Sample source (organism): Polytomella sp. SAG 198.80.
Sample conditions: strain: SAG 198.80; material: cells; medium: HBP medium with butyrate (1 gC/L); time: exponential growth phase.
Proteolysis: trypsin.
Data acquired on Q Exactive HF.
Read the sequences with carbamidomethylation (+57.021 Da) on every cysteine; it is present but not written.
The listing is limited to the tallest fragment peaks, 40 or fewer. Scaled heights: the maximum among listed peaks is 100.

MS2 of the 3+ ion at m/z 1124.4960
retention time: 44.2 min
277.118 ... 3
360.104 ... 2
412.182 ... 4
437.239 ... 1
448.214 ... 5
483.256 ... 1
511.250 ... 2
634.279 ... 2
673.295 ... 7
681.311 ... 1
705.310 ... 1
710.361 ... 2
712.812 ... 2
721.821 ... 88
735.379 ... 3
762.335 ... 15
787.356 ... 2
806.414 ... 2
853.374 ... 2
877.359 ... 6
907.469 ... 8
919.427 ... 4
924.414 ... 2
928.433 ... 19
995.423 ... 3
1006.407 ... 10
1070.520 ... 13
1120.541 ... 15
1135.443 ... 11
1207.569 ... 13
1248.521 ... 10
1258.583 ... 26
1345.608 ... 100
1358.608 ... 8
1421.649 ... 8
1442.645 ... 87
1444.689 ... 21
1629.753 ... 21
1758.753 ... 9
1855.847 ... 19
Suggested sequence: LGLSIDEDEEGEAVDEDLPPLEEDGAADEGSR [90%]
Modified residues: none
Formula: C138H215N35O63
Calculated monoisotopic mass: 3370.4696 Da
Precursor error: -1.0 ppm
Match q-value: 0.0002
From protein: Histidine kinase/HSP90-like ATPase domain-containing protein (PPAR00522_LOCUS4329, A0A7S0YC02)
Residues whose order the peaks leave open: L1-A13, V14-L18, A27-D28, E29-R32
Peak assignments:
721.82	y14^2
1442.65	y14
762.34	y8
1135.44	y11
1248.52	y12
1006.41	y10
1358.61	b13
673.30	y13^2
877.36	y9
448.21	y4
712.81	y14-H2O^2
634.28	y6
360.10	DED internal
710.36	b7-H2O
681.31	PPLEED internal
437.24	PPLE internal
705.31	y7